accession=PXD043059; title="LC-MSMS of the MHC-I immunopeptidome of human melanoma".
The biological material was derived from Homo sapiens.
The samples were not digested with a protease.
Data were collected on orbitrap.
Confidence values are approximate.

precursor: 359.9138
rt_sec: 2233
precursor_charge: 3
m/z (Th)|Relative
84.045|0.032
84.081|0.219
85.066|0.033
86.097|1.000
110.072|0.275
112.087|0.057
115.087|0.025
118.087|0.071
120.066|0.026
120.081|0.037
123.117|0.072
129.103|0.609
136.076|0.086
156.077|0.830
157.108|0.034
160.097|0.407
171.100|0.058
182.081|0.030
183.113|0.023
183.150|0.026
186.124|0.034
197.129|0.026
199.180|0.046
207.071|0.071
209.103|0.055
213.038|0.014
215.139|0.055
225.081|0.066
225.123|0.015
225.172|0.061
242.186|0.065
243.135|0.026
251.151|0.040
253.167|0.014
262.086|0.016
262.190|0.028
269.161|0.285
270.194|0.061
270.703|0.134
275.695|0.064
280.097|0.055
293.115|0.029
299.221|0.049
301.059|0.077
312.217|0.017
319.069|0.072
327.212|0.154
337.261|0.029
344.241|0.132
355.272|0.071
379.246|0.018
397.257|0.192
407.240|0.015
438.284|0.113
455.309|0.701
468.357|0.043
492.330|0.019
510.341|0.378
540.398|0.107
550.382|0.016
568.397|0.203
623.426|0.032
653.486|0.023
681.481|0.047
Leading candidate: RLGKILKIH
Assignment confidence: very strong, 99%
Other contenders: n/a
Elemental formula: C50H92N16O10; Share of listed intensity explained: 66%; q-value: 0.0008; Protein's organism: Homo sapiens; Neutral mass: 1076.720 Da
Assignments: 156.077 y1 +H, 269.161 y2 +I, 397.257 y3 +K, 510.341 y4 +L, 623.426 y5 +I, 312.217 y5++, 270.194 b2 +RL, 327.212 b3 +G, 455.309 b4 +K, 568.397 b5 +I, 681.481 b6 +L, 251.151 y2-H2O, 379.246 y3-H2O, 492.330 y4-H2O, 253.167 b2-NH3, 438.284 b4-NH3, 550.382 b5-H2O, 275.695 b5-H2O++, 299.221 a3, 540.398 a5, 653.486 a6, 186.124 int(GK), 242.186 int(KI), 355.272 int(KIL), 468.357 int(ILKI), 84.081 imm(K-NH3), 86.097 imm(L/I), 110.072 imm(H), 112.087 imm(R-NH3)